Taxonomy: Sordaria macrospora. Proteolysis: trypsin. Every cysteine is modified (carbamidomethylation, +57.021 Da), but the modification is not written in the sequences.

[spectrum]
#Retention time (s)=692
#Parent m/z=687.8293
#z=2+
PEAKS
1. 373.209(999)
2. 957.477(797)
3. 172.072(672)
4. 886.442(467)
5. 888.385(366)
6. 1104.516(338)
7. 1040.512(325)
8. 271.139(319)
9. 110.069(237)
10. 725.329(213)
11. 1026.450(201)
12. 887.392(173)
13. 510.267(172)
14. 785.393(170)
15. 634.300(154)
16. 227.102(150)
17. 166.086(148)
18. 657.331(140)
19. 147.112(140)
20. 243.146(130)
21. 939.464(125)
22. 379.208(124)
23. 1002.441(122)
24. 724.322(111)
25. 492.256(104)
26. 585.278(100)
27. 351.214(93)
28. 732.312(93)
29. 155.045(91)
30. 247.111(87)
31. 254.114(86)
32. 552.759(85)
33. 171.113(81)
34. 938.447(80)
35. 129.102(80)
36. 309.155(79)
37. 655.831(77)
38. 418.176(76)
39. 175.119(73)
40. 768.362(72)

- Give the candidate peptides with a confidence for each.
  1. GNVM[Oxidation]ATQFHPEK [99%]

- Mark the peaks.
  147.112: y1
373.209: y3
510.267: y4
657.331: y5
785.393: y6
886.442: y7
957.477: y8
1104.516: y9
552.759: y9++
172.072: b2
271.139: b3
418.176: b4
1002.441: b9
129.102: y1-H2O
492.256: y4-H2O
768.362: y6-NH3
939.464: y8-H2O
1040.512: y9-CH4SO
155.045: b2-NH3
254.114: b3-NH3
938.447: b9-CH4SO
243.146: a3
655.831: parent-CH4SO++
227.102: int(PE)
247.111: int(VM[Oxidation])

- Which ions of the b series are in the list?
  b2, b3, b4 and b9.

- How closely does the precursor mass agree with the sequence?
  Calculation gives m/z 687.8272, hence an error of +3.1 ppm.